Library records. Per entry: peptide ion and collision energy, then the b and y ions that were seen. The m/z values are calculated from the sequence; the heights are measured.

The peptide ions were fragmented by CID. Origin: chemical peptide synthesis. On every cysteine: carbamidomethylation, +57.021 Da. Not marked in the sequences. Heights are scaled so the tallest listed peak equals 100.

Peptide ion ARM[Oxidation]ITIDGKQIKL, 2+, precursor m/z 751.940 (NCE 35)
{228.146, 1} b2; {260.197, 6} y2; {373.281, 4} y3; {375.181, 2} b3; {401.245, 1} y7^2
{409.215, 1} b7^2; {488.265, 3} b4; {501.340, 5} y4; {501.774, 5} b9^2; {508.311, 1} y9^2
{564.853, 1} y10^2; {565.803, 9} b10^2; {589.313, 4} b5; {622.345, 26} b11^2; {629.434, 3} y5
{638.371, 7} y11^2; {686.392, 100} b12^2; {686.456, 100} y6; {702.397, 17} b6; {716.421, 5} y12^2
{801.483, 4} y7; {817.424, 39} b7; {874.445, 3} b8; {914.567, 2} y8; {1002.540, 15} b9
{1015.615, 2} y9; {1128.699, 1} y10; {1130.599, 10} b10; {1243.683, 13} b11; {1275.734, 1} y11

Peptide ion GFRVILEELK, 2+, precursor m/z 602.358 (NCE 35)
{205.097, 1} b2; {260.197, 26} y2; {287.179, 1} b5^2; {316.187, 1} y5^2; {343.721, 1} b6^2
{361.198, 4} b3; {389.239, 7} y3; {408.242, 1} b7^2; {422.263, 1} y7^2; {460.267, 2} b4
{472.764, 3} b8^2; {500.314, 3} y8^2; {518.282, 6} y4; {529.306, 1} b9^2; {573.351, 9} b5
{631.366, 6} y5; {686.435, 12} b6; {744.450, 5} y6; {815.477, 31} b7; {843.519, 8} y7
{944.520, 100} b8; {999.620, 1} y8; {1057.604, 39} b9; {1146.688, 1} y9

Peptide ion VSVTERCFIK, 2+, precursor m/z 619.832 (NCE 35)
{187.108, 2} b2; {260.197, 8} y2; {286.176, 1} b3; {336.687, 1} b6^2; {362.202, 1} y5^2
{387.224, 3} b4; {407.265, 5} y3; {416.703, 2} b7^2; {426.723, 5} y6^2; {477.247, 17} y7^2
{490.237, 6} b8^2; {516.266, 11} b5; {526.781, 48} y8^2; {546.779, 5} b9^2; {567.296, 10} y4
{570.298, 69} y9^2; {672.367, 10} b6; {723.397, 34} y5; {832.398, 11} b7; {852.440, 14} y6
{953.487, 35} y7; {979.467, 54} b8; {1052.556, 10} y8; {1092.551, 100} b9; {1139.588, 3} y9

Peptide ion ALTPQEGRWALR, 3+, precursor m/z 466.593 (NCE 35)
{175.119, 1} y1; {180.124, 1} y3^2; {185.128, 17} b2; {286.176, 18} b3; {288.203, 1} y2
{351.214, 1} y5^2; {359.240, 1} y3; {379.725, 19} y6^2; {383.229, 1} b4; {427.230, 1} b8^2
{508.275, 9} y8^2; {511.287, 1} b5; {520.270, 1} b9^2; {545.319, 1} y4; {555.788, 1} b10^2
{556.802, 93} y9^2; {607.325, 100} y10^2; {612.330, 1} b11^2; {640.330, 1} b6; {663.867, 1} y11^2
{697.352, 3} b7; {701.421, 1} y5

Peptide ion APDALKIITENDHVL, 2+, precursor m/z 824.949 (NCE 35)
{231.170, 1} y2; {284.124, 4} b3; {355.161, 3} b4; {355.216, 3} b7^2; {368.229, 3} y3
{411.758, 1} b8^2; {414.198, 1} y7^2; {462.282, 1} b9^2; {468.245, 10} b5; {470.740, 1} y8^2
{483.256, 2} y4; {527.282, 1} y9^2; {591.330, 2} y10^2; {596.340, 10} b6; {597.299, 10} y5
{641.338, 1} b12^2; {647.872, 1} y11^2; {683.390, 7} y12^2; {709.424, 60} b7; {709.867, 60} b13^2
{726.342, 6} y6; {740.904, 10} y13^2; {759.402, 100} b14^2; {789.430, 5} y14^2; {827.389, 1} y7
{923.556, 8} b9; {940.473, 20} y8; {1052.599, 8} b10; {1053.557, 21} y9; {1166.642, 2} b11
{1181.652, 11} y10; {1281.668, 11} b12; {1294.737, 2} y11; {1365.774, 1} y12; {1418.727, 1} b13
{1480.801, 1} y13